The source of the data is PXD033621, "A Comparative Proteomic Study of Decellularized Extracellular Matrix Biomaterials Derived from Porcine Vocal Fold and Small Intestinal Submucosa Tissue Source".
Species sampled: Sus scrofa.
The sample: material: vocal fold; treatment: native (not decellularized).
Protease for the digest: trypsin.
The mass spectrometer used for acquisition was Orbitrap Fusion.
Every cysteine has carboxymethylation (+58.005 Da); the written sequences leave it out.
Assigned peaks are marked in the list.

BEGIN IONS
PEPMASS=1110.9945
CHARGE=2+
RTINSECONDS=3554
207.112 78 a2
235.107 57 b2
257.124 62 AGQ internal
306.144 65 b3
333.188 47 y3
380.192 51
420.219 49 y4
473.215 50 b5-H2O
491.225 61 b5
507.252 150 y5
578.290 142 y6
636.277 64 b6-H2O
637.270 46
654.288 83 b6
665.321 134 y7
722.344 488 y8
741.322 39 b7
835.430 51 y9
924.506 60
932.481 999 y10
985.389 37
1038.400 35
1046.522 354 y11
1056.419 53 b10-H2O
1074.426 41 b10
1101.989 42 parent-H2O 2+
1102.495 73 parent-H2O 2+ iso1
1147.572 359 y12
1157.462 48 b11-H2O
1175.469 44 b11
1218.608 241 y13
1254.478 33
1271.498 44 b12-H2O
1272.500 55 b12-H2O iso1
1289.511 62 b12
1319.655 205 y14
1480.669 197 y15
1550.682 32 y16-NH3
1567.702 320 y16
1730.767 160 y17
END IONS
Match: SFAGQYSCTATNPIGSASSSAR
Confidence: 99%
Formula: C91H141N27O36S | Backbone bonds with an ion: 17 of 21 | Neutral mass: 2219.974 Da | Residues whose order the peaks leave open: S1-F2, G4-Q5, S20-R22